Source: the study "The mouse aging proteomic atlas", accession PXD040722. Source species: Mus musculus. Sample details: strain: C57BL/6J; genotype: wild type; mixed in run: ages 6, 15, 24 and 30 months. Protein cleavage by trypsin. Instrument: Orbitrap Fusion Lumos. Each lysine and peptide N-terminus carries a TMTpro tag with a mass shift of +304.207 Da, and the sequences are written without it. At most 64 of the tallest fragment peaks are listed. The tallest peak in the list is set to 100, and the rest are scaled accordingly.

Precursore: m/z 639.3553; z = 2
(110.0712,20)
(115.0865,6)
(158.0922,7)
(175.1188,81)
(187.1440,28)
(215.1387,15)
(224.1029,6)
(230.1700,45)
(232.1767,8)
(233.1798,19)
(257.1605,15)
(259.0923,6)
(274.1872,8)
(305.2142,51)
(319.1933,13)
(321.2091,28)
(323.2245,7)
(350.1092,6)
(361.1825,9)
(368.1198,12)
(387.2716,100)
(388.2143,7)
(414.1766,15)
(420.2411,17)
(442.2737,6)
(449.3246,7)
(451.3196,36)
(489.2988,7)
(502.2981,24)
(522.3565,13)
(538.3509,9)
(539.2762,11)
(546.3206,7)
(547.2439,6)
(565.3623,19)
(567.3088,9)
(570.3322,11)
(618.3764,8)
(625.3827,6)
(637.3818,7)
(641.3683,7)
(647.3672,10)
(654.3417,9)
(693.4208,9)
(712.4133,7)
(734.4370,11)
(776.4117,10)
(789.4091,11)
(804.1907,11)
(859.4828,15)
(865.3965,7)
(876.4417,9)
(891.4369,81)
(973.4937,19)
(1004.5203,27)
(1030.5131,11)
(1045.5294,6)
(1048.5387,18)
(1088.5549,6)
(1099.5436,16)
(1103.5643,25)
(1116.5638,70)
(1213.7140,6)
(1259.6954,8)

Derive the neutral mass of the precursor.
It comes to 1276.696 Da, via (m/z − 1.00728) × 2.

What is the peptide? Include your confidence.
- PSGTEDIVR | almost certain, 99%

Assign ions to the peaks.
- 158.09: y1-NH3
- 175.12: y1
- 257.16: y2-NH3
- 274.19: y2
- 305.21: whole tag
- 387.27: y3
- 489.30: b2
- 502.30: y4
- 546.32: b3
- 647.37: b4
- 776.41: b5
- 789.41: y7
- 876.44: y8
- 891.44: b6
- 1004.52: b7

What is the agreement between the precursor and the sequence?
The computed m/z is 639.3547; the error is therefore +1.0 ppm.

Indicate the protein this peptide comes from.
Phosphoacetylglucosamine mutase (Pgm3, Q9CYR6), residues 497 to 505.